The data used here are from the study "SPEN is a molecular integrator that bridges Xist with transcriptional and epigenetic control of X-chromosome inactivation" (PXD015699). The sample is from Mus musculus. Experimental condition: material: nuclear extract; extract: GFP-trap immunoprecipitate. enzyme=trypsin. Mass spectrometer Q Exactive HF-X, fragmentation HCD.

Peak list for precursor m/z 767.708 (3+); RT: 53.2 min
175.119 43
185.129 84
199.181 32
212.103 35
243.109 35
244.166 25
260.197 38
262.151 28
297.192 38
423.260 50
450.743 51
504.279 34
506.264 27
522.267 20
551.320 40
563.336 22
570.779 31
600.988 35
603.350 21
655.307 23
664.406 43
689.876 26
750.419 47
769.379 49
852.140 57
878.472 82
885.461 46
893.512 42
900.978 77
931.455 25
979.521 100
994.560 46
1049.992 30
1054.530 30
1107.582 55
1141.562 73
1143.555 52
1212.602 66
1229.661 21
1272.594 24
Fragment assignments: 260.197 y2, 423.260 y3, 551.320 y4, 664.406 y5, 893.512 y7, 994.560 y8, 185.129 b2, 1049.992 y17-H2O++
Ranking:
  LATKEQEM(ox)QECTTQIQYLK - 0.90
Elemental formula: C97H161N25O35S2
Calculated mass: 2300.1028 Da
Share of listed intensity explained: 22%
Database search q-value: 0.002
Protein's organism: Mus musculus
Observed mass: 2300.102 Da
Order taken from the database: L1-A2, T3-C11, T13-Q14, L18-K19